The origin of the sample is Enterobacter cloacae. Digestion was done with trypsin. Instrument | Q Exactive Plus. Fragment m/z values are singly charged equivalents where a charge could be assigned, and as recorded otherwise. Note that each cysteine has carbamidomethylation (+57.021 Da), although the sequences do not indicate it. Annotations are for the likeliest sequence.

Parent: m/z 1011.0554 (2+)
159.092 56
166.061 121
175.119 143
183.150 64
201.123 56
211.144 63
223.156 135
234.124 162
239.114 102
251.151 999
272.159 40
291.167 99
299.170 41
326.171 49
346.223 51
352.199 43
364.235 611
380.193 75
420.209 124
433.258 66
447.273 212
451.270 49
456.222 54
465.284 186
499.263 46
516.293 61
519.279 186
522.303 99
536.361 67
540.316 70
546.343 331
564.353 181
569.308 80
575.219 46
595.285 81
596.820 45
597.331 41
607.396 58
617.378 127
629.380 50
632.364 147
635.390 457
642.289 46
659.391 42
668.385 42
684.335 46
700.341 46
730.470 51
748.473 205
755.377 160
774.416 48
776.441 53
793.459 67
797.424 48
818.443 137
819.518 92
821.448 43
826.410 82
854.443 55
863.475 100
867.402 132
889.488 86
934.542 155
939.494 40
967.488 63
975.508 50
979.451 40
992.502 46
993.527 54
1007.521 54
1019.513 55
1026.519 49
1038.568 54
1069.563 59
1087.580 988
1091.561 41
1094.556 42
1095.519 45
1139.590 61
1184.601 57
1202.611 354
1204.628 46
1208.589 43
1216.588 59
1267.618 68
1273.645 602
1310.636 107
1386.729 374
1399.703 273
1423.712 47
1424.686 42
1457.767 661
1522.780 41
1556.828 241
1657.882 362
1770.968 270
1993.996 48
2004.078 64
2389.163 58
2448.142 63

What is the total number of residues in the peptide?
The peptide has 19 residues.

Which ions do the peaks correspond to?
291.167 = y3 +GSK, 420.209 = y4 +E, 519.279 = y5 +V, 632.364 = y6 +I, 818.443 = y7 +W, 889.488 = y8 +A, 1087.580 = y10 +PT, 1202.611 = y11 +D, 1273.645 = y12 +A, 1386.729 = y13 +I, 1457.767 = y14 +A, 1556.828 = y15 +V, 1657.882 = y16 +T, 1770.968 = y17 +L, 251.151 = b2 +LH, 364.235 = b3 +L, 465.284 = b4 +T, 564.353 = b5 +V, 635.390 = b6 +A, 748.473 = b7 +I, 819.518 = b8 +A, 934.542 = b9 +D, 1069.563 = y10-H2O, 1184.601 = y11-H2O, 346.223 = b3-H2O, 447.273 = b4-H2O, 546.343 = b5-H2O, 617.378 = b6-H2O, 730.470 = b7-H2O, 223.156 = a2, 607.396 = a6, 201.123 = internal TV, 272.159 = internal TVA, 352.199 = internal HLT, 451.270 = internal HLTV, 456.222 = internal PTAW, 569.308 = internal PTAWI, 159.092 = imm(W)

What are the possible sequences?
LHLTVAIADPTAWIVEGSK
Probability correct: 99%
Alternative assignments: n/a

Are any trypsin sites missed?
None present.

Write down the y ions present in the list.
y3, y4, y5, y6, y7, y8, y10, y11, y12, y13, y14, y15, y16 and y17.